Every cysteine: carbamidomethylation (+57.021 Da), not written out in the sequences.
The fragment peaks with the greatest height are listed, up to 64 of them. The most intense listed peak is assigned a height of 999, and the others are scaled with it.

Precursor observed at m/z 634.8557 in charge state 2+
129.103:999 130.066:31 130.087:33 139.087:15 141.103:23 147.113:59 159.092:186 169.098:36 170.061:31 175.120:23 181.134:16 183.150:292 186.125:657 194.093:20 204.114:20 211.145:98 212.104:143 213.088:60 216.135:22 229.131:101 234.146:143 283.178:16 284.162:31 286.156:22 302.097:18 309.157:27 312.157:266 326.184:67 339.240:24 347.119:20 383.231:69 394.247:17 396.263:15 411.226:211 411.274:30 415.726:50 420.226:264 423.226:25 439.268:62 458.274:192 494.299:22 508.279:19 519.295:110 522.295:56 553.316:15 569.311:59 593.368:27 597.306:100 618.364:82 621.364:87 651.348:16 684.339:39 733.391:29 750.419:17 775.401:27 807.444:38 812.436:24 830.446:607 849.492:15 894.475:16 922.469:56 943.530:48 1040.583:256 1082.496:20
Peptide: (carb)-GKPIPDVVWSK, 99%
Mods: carbamylation on the N-terminus
Molecular formula: C59H93N15O16
Calculated monoisotopic mass: 1267.6925 Da
Intensity explained: 67%
From protein: Titin (TTN, Q8WZ42)
Protein positions: 25660-25670
Order taken from the database: G1-K2
Annotated peaks: 129.103 = y1-18 | 130.087 = y1-17 | 147.113 = y1 | 159.092 = W immonium | 212.104 = b2-17 | 216.135 = y2-18 | 229.131 = b2 | 234.146 = y2 | 309.157 = b3-17 | 312.157 = internal PDV | 326.184 = b3 | 339.240 = internal KPI | 411.226 = internal PDVV | 411.274 = a4 | 415.726 = y7^2 | 420.226 = y3 | 423.226 = internal PIPD | 439.268 = b4 | 519.295 = y4 | 522.295 = internal PIPDV | 597.306 = internal PDVVW | 618.364 = y5 | 621.364 = internal PIPDVV | 651.348 = b6 | 684.339 = internal PDVVWS | 733.391 = y6 | 750.419 = b7 | 812.436 = y7-18 | 830.446 = y7 | 849.492 = b8 | 943.530 = y8 | 1040.583 = y9

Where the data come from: This one is from Homo sapiens. Sample details: clinical group: histologically normal; time: adult; material: heart; extract: basic reversed-phase peptide fractionation; method: basic reversed-phase fractionation, LTQ Orbitrap Velos; fraction: 25. Peptides were generated by digestion with trypsin. Ions fragmented via HCD.